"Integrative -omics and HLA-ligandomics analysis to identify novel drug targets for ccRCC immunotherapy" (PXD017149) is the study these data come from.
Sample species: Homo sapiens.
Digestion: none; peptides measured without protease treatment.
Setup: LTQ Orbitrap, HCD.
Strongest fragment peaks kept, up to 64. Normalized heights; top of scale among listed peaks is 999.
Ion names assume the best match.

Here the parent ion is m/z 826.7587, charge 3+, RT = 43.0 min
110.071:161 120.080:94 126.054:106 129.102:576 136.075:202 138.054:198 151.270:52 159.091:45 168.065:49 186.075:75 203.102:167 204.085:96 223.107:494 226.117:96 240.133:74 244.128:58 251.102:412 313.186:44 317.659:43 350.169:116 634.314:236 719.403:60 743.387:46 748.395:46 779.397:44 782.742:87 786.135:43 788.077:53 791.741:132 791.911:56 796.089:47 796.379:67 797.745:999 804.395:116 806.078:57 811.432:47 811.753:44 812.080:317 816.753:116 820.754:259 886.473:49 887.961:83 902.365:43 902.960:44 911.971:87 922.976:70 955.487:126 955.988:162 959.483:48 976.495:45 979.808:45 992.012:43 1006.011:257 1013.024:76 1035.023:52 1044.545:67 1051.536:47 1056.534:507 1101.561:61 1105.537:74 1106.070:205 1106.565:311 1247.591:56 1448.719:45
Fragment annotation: 634.314 = y_6, 317.659 = y_6 2+, 791.911 = y_15 2+, 743.387 = y_21 3+, 797.745 = y_22 3+, 251.102 = b_2, 350.169 = b_3, 1247.591 = b_11, 922.976 = b_17 2+, 886.473 = y_8-NH3, 1044.545 = y_10-NH3, 1101.561 = y_11-NH3, 911.971 = y_17-NH3 2+, 955.487 = y_18-NH3 2+, 1106.070 = y_21-NH3 2+, 1006.011 = b_19-H2O 2+, 1056.534 = b_20-H2O 2+, 223.107 = a_2, 820.754 = precursor-H2O 3+, 136.075 = immonium Y, 955.988 = y_18-NH3 2+ isotope, 1106.565 = y_21-NH3 2+ isotope
Top hit: SYVTTSTRTYSLGSALRPSTSRS
Match confidence: 0.60